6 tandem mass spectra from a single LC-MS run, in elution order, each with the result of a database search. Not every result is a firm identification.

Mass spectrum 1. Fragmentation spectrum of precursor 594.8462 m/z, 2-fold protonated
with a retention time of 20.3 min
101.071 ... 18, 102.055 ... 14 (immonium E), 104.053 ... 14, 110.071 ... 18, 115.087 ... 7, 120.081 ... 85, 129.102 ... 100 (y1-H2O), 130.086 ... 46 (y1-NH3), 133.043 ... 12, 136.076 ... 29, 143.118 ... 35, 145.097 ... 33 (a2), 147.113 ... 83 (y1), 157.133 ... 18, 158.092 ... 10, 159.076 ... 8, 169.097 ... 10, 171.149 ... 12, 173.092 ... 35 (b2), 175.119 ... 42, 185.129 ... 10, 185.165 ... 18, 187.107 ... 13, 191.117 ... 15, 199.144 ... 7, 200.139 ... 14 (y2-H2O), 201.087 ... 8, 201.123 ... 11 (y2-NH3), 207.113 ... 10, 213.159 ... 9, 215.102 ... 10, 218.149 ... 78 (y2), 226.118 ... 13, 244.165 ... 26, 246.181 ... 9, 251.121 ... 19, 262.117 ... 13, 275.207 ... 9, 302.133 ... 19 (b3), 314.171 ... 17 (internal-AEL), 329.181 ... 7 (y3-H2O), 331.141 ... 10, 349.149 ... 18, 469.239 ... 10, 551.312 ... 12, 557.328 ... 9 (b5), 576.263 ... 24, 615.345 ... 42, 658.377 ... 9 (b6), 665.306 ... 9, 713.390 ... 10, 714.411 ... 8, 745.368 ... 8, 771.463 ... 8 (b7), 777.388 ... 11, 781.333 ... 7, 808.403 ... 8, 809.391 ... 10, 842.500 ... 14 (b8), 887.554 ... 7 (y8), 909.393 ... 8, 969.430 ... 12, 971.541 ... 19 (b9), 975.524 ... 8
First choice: TAELK(+14.02)TLAEAK, 0.85
Formula: C52H93N13O18
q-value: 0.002
Measured neutral mass: 1187.678 Da
Residues the ladder does not order: T1-A2, L4-K5

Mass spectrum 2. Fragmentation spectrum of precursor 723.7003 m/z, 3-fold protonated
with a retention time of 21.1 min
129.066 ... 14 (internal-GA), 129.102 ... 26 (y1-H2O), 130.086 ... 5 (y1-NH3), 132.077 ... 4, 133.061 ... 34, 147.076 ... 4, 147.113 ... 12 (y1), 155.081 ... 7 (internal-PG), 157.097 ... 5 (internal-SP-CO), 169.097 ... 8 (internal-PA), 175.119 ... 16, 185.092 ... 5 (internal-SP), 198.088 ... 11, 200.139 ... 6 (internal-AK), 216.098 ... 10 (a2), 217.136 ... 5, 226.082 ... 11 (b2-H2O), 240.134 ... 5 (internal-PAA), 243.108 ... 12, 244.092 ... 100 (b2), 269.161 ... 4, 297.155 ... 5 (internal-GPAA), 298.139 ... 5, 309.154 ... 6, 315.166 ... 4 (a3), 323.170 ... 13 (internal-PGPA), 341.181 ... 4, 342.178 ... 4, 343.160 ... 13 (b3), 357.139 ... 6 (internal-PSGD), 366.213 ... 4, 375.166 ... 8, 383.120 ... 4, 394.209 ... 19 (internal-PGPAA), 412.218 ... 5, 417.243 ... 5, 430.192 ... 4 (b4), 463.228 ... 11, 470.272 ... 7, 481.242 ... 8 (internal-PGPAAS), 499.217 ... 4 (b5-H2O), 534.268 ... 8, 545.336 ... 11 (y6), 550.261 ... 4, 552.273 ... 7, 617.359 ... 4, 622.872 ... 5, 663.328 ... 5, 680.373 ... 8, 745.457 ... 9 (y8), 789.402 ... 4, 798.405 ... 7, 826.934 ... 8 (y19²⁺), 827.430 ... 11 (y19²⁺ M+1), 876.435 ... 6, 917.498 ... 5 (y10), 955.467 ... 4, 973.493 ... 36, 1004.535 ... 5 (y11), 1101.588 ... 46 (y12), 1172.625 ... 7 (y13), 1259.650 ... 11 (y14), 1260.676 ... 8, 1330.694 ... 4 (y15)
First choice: N(+0.98)QVSSPGPAASAPSGDSIGAAAKK, 0.70; or NQ(+0.98)VSSPGPAASAPSGDSIGAAAKK, 0.25
Measured neutral mass: 2168.079 Da

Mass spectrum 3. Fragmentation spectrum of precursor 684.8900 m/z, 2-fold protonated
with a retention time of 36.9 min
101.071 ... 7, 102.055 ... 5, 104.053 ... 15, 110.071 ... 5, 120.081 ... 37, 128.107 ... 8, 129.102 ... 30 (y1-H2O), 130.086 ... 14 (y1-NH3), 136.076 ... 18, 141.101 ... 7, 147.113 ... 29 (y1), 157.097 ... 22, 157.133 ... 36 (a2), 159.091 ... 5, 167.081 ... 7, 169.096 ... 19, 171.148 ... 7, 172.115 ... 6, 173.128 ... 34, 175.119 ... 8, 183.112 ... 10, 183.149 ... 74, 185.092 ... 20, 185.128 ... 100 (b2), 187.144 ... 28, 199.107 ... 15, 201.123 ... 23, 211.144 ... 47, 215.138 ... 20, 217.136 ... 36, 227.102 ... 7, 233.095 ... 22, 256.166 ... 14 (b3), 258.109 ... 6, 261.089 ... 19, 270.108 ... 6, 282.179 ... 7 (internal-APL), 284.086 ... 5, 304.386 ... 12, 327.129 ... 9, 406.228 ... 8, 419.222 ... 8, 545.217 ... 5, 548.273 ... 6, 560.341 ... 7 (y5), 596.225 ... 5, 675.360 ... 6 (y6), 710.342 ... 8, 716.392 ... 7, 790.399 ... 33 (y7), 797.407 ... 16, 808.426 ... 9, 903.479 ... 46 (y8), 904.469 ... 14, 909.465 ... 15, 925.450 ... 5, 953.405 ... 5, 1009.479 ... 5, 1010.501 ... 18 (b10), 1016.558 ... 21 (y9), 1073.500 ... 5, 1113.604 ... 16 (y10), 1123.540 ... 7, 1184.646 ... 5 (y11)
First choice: IAAPLIDN(+0.98)SNLVK, 0.95
Formula: C61H105N15O20
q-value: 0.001
Measured neutral mass: 1367.765 Da
Residues the ladder does not order: I1-A2, S9-N10, L11-V12

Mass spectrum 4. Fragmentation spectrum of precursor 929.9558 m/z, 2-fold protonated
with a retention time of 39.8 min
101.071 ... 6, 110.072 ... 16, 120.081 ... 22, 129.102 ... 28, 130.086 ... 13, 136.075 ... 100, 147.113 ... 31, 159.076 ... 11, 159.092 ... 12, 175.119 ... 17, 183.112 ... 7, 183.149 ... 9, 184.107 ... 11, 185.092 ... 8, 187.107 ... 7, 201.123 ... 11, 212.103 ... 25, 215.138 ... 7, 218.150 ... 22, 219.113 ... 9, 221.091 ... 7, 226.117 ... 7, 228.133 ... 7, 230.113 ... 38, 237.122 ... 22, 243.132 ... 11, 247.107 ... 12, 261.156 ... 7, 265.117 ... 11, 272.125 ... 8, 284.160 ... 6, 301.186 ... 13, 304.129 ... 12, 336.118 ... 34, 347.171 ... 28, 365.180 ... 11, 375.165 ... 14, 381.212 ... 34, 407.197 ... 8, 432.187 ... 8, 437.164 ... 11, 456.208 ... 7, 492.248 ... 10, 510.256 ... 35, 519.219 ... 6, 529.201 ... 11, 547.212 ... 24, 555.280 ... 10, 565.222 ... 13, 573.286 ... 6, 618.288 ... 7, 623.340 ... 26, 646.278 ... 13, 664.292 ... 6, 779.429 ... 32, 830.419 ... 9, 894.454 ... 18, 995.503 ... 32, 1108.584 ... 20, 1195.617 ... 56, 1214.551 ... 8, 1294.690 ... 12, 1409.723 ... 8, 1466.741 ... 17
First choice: no reliable match
Measured neutral mass: 1857.897 Da

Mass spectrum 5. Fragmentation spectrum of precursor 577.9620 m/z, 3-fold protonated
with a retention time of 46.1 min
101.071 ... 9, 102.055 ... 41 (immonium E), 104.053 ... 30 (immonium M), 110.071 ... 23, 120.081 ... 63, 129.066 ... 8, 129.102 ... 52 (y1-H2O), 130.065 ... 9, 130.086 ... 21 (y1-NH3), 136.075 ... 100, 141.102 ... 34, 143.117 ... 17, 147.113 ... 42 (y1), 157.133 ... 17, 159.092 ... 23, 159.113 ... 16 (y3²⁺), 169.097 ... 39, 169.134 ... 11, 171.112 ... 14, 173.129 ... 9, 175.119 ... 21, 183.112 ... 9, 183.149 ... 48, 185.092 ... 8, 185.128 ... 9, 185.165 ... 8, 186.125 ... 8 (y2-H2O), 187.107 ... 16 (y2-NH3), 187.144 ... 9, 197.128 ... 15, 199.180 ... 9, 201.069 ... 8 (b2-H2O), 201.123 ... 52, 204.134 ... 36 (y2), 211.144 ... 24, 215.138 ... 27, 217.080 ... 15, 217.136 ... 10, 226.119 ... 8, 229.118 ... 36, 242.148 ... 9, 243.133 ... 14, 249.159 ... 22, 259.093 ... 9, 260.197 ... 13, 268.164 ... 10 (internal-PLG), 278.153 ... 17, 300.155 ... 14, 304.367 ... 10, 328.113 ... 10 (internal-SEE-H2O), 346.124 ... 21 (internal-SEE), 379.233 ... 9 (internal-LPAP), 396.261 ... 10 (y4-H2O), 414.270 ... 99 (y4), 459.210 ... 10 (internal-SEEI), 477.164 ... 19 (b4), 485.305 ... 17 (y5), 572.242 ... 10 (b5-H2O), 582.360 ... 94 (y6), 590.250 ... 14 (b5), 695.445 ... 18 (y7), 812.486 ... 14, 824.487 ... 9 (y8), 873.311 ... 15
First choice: MSEEIMSVELPAPLGK as its M+1 isotope, 0.99
Formula: C75H127N17O25S2
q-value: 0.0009
Measured neutral mass: 1730.864 Da (M+1 peak)
Residues the ladder does not order: M1-E4, M6-V8

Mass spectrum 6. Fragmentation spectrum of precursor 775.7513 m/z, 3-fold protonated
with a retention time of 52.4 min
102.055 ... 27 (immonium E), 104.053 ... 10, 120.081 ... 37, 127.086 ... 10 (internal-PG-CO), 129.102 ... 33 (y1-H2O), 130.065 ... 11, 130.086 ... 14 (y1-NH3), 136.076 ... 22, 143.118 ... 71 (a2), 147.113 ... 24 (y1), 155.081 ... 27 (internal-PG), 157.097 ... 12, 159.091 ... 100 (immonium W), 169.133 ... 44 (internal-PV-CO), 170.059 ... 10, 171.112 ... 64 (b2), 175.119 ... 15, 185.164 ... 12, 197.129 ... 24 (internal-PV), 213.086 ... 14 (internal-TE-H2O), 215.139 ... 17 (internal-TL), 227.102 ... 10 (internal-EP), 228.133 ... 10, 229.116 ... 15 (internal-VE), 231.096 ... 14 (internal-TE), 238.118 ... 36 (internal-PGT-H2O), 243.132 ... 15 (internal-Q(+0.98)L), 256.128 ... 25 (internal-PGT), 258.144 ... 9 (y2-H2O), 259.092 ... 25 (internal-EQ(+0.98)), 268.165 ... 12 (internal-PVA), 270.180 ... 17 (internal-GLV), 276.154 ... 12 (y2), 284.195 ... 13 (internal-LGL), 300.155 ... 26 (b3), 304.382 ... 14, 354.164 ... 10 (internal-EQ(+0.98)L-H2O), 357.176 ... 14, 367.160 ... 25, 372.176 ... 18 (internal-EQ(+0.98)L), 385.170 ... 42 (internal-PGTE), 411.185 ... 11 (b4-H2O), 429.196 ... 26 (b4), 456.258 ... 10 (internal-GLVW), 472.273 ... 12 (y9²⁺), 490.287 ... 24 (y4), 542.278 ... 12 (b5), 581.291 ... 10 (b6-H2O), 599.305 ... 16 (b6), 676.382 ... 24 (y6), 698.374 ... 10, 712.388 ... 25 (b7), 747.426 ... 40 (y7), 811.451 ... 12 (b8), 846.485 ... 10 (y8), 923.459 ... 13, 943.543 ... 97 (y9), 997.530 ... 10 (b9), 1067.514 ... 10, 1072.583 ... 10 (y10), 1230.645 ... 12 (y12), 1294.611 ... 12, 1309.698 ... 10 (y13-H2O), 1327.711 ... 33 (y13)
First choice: AVEQ(+0.98)LGLVWPGTEPVASVTLEK as its M+1 isotope, 0.90
Formula: C106H170N24O34
Measured neutral mass: 2324.232 Da (M+1 peak)
Residues the ladder does not order: A1-V2, G11-T12, S17-V18, T19-L20

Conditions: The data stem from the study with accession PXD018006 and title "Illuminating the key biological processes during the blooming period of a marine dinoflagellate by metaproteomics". The sample was obtained from Prorocentrum donghaiense. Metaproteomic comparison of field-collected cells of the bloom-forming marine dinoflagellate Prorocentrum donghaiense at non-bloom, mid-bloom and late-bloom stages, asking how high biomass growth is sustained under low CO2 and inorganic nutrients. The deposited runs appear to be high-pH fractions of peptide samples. Sample details: material: cells (field phytoplankton); setting: coastal sea, dinoflagellate bloom area; extract: tryptic peptides, high-pH reversed-phase fraction. Protein cleavage by trypsin. Measured on Q Exactive HF (HCD).